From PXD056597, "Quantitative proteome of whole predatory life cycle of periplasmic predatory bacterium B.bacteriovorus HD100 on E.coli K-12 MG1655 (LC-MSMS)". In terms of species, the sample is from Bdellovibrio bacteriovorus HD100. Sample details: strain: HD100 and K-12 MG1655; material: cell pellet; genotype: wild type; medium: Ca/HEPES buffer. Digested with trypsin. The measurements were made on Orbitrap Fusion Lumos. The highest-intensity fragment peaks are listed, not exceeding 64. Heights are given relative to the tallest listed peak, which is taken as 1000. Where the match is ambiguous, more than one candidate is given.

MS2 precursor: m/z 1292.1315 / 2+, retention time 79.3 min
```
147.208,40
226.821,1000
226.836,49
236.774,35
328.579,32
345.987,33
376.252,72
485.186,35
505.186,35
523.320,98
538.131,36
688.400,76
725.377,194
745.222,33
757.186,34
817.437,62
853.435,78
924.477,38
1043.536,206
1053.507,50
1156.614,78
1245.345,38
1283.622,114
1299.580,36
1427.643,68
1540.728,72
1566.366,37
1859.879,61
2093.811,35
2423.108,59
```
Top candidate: [TMTpro]-AFSDQAENMELPEEEISLAR
Certainty: very strong
PTMs: a TMTpro tag on the N-terminus
Theoretical neutral mass: 2582.2495 Da
Precursor mass error: -0.4 ppm
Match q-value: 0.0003
Protein match: Conserved two-component system, regulatory protein (Bd3366, Q6MI14)
Organism: Bdellovibrio bacteriovorus
Order not shown by the fragments: S3-D4, N8-E10, P12-E13, E15-R20
Marked peaks: b1 (376.25), internal PEEE (485.19), b2 (523.32), y6 (688.40), b4 (725.38), y7 (817.44), b5 (853.44), b6 (924.48), y9 (1043.54), b7 (1053.51), y10 (1156.61), precursor-NH3++ (1283.62), b10 (1427.64), b11 (1540.73)